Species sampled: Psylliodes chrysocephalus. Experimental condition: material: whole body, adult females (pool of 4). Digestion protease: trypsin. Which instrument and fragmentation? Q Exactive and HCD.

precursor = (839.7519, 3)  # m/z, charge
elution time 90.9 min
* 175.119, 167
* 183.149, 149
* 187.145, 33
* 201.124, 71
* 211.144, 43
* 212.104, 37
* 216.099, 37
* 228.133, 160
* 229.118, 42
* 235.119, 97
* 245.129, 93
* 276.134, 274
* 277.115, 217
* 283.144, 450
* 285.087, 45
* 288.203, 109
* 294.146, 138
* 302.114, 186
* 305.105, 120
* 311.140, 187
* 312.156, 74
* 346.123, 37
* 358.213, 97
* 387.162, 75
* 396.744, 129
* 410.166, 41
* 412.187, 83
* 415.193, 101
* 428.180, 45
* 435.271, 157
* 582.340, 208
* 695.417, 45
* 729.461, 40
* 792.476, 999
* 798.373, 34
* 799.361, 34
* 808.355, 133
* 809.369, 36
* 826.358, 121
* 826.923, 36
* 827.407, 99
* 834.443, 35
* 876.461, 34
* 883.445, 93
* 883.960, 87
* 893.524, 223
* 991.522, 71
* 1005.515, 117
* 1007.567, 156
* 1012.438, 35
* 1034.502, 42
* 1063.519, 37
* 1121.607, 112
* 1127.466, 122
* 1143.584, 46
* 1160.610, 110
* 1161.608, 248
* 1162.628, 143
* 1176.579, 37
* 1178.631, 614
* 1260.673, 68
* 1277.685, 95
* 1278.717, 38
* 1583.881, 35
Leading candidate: FYTEDGIWDLVGNNTPIFFIR
Match confidence: high
Could also be: none
Modified residues: none; Molecular formula: C120H169N27O33; Calculated monoisotopic mass: 2516.2376 Da; Precursor error: -1.5 ppm; Share of listed intensity explained: 67%; Protein match: Catalase (PSYICH_LOCUS2330, A0A9P0CCJ7); Position in protein: 133-153; Taxon: Psylliodes chrysocephalus; Order not fixed by the main ion series: F1-Y2, E4-I7, L10-V11
Assignments: 175.119 (y1), 288.203 (y2), 435.271 (y3), 582.340 (y4), 695.417 (y5), 792.476 (y6), 396.744 (y6++), 893.524 (y7), 1007.567 (y8), 1121.607 (y9), 1178.631 (y10), 311.140 (b2), 412.187 (b3), 826.358 (b7), 1012.438 (b8), 1127.466 (b9), 1160.610 (y10-H2O), 1161.608 (y10-NH3), 1260.673 (y11-NH3), 1176.579 (y20-H2O++), 808.355 (b7-H2O), 283.144 (a2), 183.149 (int(PI-CO)), 201.124 (int(DL-CO)), 211.144 (int(PI)), 216.099 (int(NT)), 229.118 (int(DL)), 302.114 (int(WD)), 346.123 (int(TED)), 358.213 (int(PIF)), 387.162 (int(GNNT))